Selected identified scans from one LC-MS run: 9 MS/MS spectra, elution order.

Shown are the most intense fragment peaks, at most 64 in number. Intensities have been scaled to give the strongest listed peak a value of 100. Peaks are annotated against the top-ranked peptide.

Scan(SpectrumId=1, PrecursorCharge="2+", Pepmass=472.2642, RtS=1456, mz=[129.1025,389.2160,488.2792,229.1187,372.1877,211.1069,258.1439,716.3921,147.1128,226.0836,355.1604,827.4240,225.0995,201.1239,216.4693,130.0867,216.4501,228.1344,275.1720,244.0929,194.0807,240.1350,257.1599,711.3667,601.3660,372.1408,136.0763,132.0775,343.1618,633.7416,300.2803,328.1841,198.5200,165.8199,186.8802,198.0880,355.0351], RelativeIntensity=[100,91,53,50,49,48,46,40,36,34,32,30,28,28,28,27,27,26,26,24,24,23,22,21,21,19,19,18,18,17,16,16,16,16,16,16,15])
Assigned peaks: 129.1025 [y1-H2O], 130.0867 [y1-NH3], 147.1128 [y1], 201.1239 [int(DL-CO)], 211.1069 [b2-NH3], 228.1344 [b2], 229.1187 [int(DL)], 244.0929 [int(QD)], 257.1599 [y2-H2O], 258.1439 [y2-NH3], 275.1720 [y2], 328.1841 [int(DLV)], 343.1618 [b3], 372.1877 [y3-NH3], 389.2160 [y3], 488.2792 [y4], 601.3660 [y5], 716.3921 [y6], 827.4240 [y7-NH3]
Best hit: VQDLVNQK
Confidence: 99%
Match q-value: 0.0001

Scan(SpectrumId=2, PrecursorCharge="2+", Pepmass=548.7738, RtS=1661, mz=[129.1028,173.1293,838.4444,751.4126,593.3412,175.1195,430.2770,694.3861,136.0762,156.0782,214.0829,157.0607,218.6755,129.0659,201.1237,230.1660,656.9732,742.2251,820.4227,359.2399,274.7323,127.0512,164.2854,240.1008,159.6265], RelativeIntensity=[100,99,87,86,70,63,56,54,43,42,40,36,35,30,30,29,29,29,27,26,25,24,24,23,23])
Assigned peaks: 136.0762 [imm(Y)], 175.1195 [y1], 359.2399 [y3], 430.2770 [y4], 593.3412 [y5], 694.3861 [y6], 751.4126 [y7], 820.4227 [y8-H2O], 838.4444 [y8]
Best hit: GGGSSGTYAAIR
Confidence: 99%
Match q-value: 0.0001

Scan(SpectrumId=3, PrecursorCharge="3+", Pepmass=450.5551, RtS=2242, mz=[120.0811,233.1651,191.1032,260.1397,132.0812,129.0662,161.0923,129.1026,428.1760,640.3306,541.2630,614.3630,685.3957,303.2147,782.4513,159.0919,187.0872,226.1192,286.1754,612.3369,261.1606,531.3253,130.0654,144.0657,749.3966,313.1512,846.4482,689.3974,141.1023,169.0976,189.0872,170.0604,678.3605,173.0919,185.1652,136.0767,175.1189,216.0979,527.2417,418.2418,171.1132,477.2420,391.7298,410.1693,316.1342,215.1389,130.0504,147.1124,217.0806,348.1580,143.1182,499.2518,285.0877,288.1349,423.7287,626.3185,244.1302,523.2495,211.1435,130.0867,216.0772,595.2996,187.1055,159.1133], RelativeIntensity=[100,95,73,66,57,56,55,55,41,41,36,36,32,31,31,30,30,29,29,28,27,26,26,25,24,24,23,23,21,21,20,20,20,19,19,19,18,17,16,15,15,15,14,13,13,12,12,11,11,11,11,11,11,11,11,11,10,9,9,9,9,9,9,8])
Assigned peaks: 129.1026 [y1-H2O], 130.0867 [y1-NH3], 147.1124 [y1], 159.0919 [imm(W)], 260.1397 [a2], 288.1349 [b2], 303.2147 [y2], 391.7298 [y7-CH4SO(2+)], 418.2418 [y3], 423.7287 [y7(2+)], 523.2495 [y9-NH3(2+)], 531.3253 [y4], 614.3630 [y5-CH4SO], 678.3605 [y5], 685.3957 [y6-CH4SO], 749.3966 [y6], 782.4513 [y7-CH4SO], 846.4482 [y7]
Best hit: TWDTPAM[Oxidation]IDRK
Confidence: 99%
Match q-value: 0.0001

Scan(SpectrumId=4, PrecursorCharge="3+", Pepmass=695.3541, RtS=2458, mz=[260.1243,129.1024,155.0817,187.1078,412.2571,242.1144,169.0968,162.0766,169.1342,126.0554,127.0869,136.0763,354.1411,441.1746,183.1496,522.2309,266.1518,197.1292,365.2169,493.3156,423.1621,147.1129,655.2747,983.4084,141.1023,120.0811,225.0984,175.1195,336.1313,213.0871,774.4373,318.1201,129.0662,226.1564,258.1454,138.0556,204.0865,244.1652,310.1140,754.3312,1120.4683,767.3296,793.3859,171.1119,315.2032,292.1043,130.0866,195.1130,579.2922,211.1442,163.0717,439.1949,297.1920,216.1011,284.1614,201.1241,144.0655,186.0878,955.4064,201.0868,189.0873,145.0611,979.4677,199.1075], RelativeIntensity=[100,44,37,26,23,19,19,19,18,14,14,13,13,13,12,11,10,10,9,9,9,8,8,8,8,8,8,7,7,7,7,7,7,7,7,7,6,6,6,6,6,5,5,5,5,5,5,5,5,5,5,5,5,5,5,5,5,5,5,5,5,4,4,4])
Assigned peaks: 145.0611 [y2-H2O], 163.0717 [y2], 189.0873 [a2], 242.1144 [y3-H2O], 260.1243 [y3], 266.1518 [int(PAP)], 297.1920 [int(KPA)], 336.1313 [b3-H2O], 354.1411 [b3], 365.2169 [int(PAPV)], 423.1621 [b4-H2O], 439.1949 [int(HSVD)], 441.1746 [b4], 522.2309 [b5-H2O], 655.2747 [b6], 754.3312 [b7], 983.4084 [b9], 1120.4683 [b10]
Best hit: DTHSVDVDNHIVKPAPVPGS
Confidence: 90%
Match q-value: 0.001

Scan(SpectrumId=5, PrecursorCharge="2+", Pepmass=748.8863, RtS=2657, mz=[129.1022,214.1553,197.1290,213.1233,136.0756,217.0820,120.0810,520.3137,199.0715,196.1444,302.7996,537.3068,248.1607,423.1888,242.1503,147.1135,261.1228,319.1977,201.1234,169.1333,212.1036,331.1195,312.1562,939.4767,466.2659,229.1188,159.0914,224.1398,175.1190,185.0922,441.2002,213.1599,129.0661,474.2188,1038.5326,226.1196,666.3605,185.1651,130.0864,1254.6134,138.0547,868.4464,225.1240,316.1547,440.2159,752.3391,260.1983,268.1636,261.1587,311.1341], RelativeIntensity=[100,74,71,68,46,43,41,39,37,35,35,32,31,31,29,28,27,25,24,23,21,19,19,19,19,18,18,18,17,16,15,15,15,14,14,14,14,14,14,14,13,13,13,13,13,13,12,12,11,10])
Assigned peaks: 120.0810 [imm(F)], 129.1022 [y1-H2O], 130.0864 [y1-NH3], 147.1135 [y1], 214.1553 [a2], 224.1398 [b2-H2O], 225.1240 [b2-NH3], 242.1503 [b2], 248.1607 [y2], 312.1562 [b3-NH3], 319.1977 [y3], 440.2159 [b4-H2O], 441.2002 [b4-NH3], 466.2659 [y4], 537.3068 [y5], 868.4464 [y8], 939.4767 [y9], 1038.5326 [y10], 1254.6134 [y12]
Best hit: QLSEVATTEAFATK as its M+1 isotope
Confidence: 99%
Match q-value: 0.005
Protein match: Glutamate dehydrogenase (AFUA_4G06620, Q4WNQ8)

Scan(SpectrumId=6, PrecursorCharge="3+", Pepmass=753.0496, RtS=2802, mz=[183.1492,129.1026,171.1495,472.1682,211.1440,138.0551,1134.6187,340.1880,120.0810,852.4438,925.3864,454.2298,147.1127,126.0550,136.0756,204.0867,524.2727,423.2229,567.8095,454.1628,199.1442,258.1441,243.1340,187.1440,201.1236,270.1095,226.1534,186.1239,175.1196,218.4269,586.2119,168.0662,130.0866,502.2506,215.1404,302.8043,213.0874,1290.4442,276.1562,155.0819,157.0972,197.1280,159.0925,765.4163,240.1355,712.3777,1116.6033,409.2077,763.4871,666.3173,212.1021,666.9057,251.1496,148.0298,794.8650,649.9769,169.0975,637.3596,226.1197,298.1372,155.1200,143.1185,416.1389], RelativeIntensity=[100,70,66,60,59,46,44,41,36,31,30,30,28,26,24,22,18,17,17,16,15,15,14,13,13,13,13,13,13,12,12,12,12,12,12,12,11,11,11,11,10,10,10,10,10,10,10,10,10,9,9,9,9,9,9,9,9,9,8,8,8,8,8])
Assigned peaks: 120.0810 [imm(F)], 129.1026 [y1-H2O], 130.0866 [y1-NH3], 147.1127 [y1], 171.1495 [a2], 199.1442 [b2], 258.1441 [y2-H2O], 270.1095 [int(PDG)], 276.1562 [y2], 340.1880 [int(PLE)], 423.2229 [y3], 454.2298 [int(PLEN)], 472.1682 [int(PDGSD)], 524.2727 [y4], 567.8095 [y11(2+)], 637.3596 [y5], 765.4163 [y7], 852.4438 [y8], 1116.6033 [y11-H2O], 1134.6187 [y11]
Best hit: VVPLENPDGSDPGKSGALTFEK
Confidence: 90%
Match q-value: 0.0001

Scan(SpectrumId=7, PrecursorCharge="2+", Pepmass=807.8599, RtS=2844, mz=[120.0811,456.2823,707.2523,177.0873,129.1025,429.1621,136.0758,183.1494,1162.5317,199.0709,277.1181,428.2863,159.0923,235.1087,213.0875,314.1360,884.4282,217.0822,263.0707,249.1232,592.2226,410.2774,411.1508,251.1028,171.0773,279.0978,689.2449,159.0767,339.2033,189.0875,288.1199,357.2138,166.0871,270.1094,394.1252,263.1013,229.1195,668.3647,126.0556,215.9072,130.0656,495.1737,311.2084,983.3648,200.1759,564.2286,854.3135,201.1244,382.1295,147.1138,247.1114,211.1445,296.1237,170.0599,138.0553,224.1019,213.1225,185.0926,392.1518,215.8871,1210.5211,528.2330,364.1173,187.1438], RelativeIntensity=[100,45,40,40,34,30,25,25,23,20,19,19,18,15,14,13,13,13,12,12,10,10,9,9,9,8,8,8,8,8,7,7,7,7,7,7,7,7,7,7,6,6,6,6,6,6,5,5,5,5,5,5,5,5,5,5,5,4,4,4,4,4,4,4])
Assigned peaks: 120.0811 [imm(F)], 136.0758 [imm(Y)], 159.0767 [y2-H2O], 177.0873 [y2], 200.1759 [a2], 211.1445 [b2-NH3], 288.1199 [y3-H2O], 296.1237 [int(PDT-H2O)], 314.1360 [int(PDT)], 339.2033 [b3-H2O], 357.2138 [b3], 394.1252 [int(DYD)], 428.2863 [a4], 429.1621 [int(PDTD)], 456.2823 [b4], 495.1737 [int(DTDY)], 592.2226 [int(PDTDY)], 668.3647 [b6], 707.2523 [int(PDTDYD)], 884.4282 [b8], 1162.5317 [b10]
Best hit: KVEVPDTDYDFESA
Confidence: 90%
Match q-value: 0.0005

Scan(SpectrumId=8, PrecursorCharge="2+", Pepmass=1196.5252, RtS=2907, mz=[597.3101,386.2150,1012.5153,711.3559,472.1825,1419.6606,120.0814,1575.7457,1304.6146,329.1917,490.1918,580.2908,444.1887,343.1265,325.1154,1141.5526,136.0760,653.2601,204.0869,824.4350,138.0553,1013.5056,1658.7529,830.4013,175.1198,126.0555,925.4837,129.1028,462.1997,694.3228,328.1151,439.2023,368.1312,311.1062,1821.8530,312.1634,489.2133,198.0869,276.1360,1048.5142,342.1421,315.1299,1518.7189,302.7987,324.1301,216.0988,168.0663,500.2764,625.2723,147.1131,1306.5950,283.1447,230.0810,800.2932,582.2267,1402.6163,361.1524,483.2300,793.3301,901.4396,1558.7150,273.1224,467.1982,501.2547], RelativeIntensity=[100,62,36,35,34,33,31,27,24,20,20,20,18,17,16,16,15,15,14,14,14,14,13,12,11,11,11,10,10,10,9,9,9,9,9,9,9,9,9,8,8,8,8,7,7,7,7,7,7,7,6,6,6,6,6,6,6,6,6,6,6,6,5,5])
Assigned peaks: 120.0814 [imm(F)], 136.0760 [imm(Y)], 175.1198 [y1], 198.0869 [b2-H2O], 216.0988 [b2], 273.1224 [b3], 311.1062 [int(YM[Oxidation])], 312.1634 [y3-NH3], 329.1917 [y3], 342.1421 [b4-H2O], 343.1265 [b4-NH3], 386.2150 [y4], 467.1982 [int(YM[Oxidation]GV)], 483.2300 [y5-NH3], 489.2133 [b5-H2O], 490.1918 [b5-NH3], 580.2908 [y6-NH3], 597.3101 [y6], 653.2601 [b6-NH3], 694.3228 [y7-NH3], 711.3559 [y7], 800.2932 [b7-NH3], 824.4350 [y8], 925.4837 [y9], 1012.5153 [y10], 1141.5526 [y11], 1304.6146 [y12], 1402.6163 [y13-NH3], 1419.6606 [y13], 1518.7189 [y14], 1558.7150 [y15-NH3], 1575.7457 [y15]
Best hit: QSGSFYM[Oxidation]GVDYESTLNPNGPGR
Confidence: 99%
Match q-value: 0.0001

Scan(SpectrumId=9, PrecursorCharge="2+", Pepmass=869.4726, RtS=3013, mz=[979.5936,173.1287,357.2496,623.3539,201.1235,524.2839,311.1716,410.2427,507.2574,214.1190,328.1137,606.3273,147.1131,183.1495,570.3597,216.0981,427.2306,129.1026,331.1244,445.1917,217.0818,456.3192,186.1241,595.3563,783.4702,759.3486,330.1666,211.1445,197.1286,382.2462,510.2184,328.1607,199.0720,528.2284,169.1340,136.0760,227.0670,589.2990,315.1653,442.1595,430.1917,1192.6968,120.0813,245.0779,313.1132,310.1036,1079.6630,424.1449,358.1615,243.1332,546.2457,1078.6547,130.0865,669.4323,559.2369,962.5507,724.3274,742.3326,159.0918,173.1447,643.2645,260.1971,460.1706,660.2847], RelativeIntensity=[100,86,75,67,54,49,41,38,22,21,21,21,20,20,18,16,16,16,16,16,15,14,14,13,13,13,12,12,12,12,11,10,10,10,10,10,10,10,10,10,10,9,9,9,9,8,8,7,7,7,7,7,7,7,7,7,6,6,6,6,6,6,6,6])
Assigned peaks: 129.1026 [y1-H2O], 130.0865 [y1-NH3], 147.1131 [y1], 169.1340 [int(VP-CO)], 173.1287 [a2], 183.1495 [int(PI-CO)], 186.1241 [int(NV-CO)], 197.1286 [int(VP)], 199.0720 [int(DT-H2O)], 201.1235 [b2], 211.1445 [int(PI)], 214.1190 [int(NV)], 216.0981 [int(TN)], 217.0818 [int(DT)], 227.0670 [int(ED-H2O)], 243.1332 [int(LE)], 245.0779 [int(ED)], 260.1971 [y2], 311.1716 [int(NVP)], 313.1132 [int(DTN-H2O)], 315.1653 [int(TNV)], 328.1607 [int(NVN)], 330.1666 [b3], 331.1244 [int(DTN)], 357.2496 [y3], 358.1615 [int(LED)], 410.2427 [int(NVPV)], 427.2306 [int(VNVN)], 430.1917 [int(DTNV)], 445.1917 [b4], 456.3192 [y4], 460.1706 [int(EDTN)], 524.2839 [int(PVNVN)], 528.2284 [b5-H2O], 546.2457 [b5], 570.3597 [y5], 623.3539 [int(PVNVNV)], 643.2645 [b6-NH3], 660.2847 [b6], 669.4323 [y6], 742.3326 [b7-NH3], 759.3486 [b7], 783.4702 [y7], 979.5936 [y9], 1078.6547 [y10], 1079.6630 [y10 13C], 1192.6968 [y11]
Best hit: SLEDTNVPVNVNVPIK
Confidence: 99%
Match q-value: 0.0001
Protein match: Uncharacterized protein (CNMCM8927_000187, A0AAN5YJS6)

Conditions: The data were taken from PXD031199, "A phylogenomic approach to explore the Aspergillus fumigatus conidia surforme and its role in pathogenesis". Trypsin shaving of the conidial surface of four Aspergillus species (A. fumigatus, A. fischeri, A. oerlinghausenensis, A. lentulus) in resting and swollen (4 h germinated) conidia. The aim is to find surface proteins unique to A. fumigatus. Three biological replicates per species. The sample: material: conidial surface peptides (trypsin shaving); medium: potato dextrose agar. The digestion used trypsin. The spectra were recorded on Q Exactive HF.